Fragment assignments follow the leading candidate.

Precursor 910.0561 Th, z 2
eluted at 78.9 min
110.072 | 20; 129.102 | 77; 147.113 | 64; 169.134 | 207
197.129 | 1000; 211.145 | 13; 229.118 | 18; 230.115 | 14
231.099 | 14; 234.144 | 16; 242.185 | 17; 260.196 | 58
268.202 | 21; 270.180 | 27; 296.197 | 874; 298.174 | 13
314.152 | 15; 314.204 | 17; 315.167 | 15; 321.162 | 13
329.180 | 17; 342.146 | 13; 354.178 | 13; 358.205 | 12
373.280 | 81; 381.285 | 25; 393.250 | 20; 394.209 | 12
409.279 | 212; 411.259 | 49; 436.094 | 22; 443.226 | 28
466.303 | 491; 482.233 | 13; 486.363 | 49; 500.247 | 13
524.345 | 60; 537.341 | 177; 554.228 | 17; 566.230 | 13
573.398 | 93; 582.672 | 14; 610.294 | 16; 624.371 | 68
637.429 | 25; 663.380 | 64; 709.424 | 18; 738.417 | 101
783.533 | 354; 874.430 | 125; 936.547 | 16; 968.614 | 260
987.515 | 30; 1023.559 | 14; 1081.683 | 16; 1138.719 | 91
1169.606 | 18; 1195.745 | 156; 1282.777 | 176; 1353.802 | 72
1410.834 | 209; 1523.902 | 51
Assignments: {"y1 +K": 147.113, "y2 +L": 260.196, "y3 +L": 373.280, "y4 +L": 486.363, "y5 +S": 573.398, "y7 +PL": 783.533, "y9 +GQ": 968.614, "y10 +I": 1081.683, "y11 +G": 1138.719, "y12 +G": 1195.745, "y13 +S": 1282.777, "y14 +A": 1353.802, "y15 +G": 1410.834, "y16 +L": 1523.902, "b2 +[+26.0157]-VA": 197.129, "b3 +V": 296.197, "b4 +L": 409.279, "b5 +G": 466.303, "b6 +A": 537.341, "b7 +S": 624.371, "b9 +GG": 738.417, "y1-H2O": 129.102, "y2-H2O": 242.185, "b8-H2O": 663.380, "a2": 169.134, "a3": 268.202, "a4": 381.285, "int(PL)": 211.145, "int(VLG)": 270.180, "int(PLS)": 298.174, "int(SGGI)": 315.167, "int(LGAS)": 329.180, "int(PLSL)": 411.259, "int(PLSLL)": 524.345, "int(PLSLLL)": 637.429}
Suggested sequence: [+26.0157]-VAVLGASGGIGQPLSLLLK (prob. 0.90)
Modified residues: an acetaldehyde adduct on the N-terminus
Mass error: -0.1 ppm
Matched intensity: 91%
Bonds covered: 15 of 18
Measured neutral mass: 1818.098 Da

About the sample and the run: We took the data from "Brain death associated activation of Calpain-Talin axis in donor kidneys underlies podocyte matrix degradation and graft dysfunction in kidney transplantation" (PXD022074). The sample was obtained from Homo sapiens. Conditions of this sample: run type: fraction series; material: kidney cortex biopsy, pooled; fraction: gel slice 17. Proteins were cut into peptides with trypsin. Mass spectrometer used: Q Exactive HF.